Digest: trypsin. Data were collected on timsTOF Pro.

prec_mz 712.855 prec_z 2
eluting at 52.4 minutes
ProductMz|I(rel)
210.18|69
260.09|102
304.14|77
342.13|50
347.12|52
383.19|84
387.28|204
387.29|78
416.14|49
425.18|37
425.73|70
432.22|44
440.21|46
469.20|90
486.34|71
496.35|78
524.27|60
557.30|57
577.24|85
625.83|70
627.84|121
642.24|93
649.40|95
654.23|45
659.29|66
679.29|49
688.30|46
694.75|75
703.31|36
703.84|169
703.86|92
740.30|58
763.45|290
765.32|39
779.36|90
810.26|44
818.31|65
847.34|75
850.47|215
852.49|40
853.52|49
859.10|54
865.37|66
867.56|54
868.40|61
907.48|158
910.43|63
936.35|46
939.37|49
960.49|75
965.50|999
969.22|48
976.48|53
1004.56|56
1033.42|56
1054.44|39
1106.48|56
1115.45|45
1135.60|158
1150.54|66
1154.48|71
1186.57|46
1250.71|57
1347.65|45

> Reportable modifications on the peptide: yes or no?
The answer is no.

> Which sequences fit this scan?
1. SSDGIDSNYVVLR | 0.99

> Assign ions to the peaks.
{"y8+": 965.50, "y6+": 763.45, "y7+": 850.47, "y3+": 387.28, "prec-H2O++": 703.84, "y10+": 1135.60, "SDG internal": 260.09, "y5+": 649.40, "y4+": 486.34, "y11++": 625.83, "b4+": 347.12, "b9+": 939.37}

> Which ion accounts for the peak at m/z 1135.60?
The peak at m/z 1135.60 comes from y10+, that is, the last 10 residues (GIDSNYVVLR), charge 1+.

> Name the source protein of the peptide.
von Willebrand factor A domain containing 11 (vwa11, A0A8C9Y1S7, Sander lucioperca), residues 489 to 501.